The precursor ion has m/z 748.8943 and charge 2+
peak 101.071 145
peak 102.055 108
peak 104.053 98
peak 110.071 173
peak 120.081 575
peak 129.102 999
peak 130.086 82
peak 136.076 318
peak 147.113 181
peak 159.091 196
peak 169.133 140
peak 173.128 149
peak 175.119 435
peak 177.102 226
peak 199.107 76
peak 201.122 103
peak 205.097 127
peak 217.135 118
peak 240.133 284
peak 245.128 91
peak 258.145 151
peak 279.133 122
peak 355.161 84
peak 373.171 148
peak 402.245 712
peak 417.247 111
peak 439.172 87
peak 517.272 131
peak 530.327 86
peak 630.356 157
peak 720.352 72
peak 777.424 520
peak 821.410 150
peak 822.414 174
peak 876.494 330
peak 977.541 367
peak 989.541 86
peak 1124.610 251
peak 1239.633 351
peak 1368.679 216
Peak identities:
y1	175.119
y4	402.245
y5	517.272
y6	630.356
y7	777.424
y8	876.494
y9	977.541
y10	1124.610
y11	1239.633
y12	1368.679
b2	258.145
b3	373.171
b6	720.352
b2-H2O	240.133
b3-H2O	355.161
internal-TV-CO	173.128
internal-TV	201.122
Imm-E	102.055
Imm-F	120.081
Proposed sequence: KEDFTVFIDGGIR
Conf.: confident, 99%
PTMs: none | Formula: C68H105N17O21 | Mass error: +4.6 ppm | Bonds covered: 10 of 12 | Precursor neutral mass: 1495.774 Da

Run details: Species sampled: Prorocentrum donghaiense. The sample: material: cells (field phytoplankton); setting: coastal sea, dinoflagellate bloom area; extract: tryptic peptides, high-pH reversed-phase fraction. Protein cleavage by trypsin. Tandem mass spectra were obtained on Q Exactive HF by means of HCD fragmentation.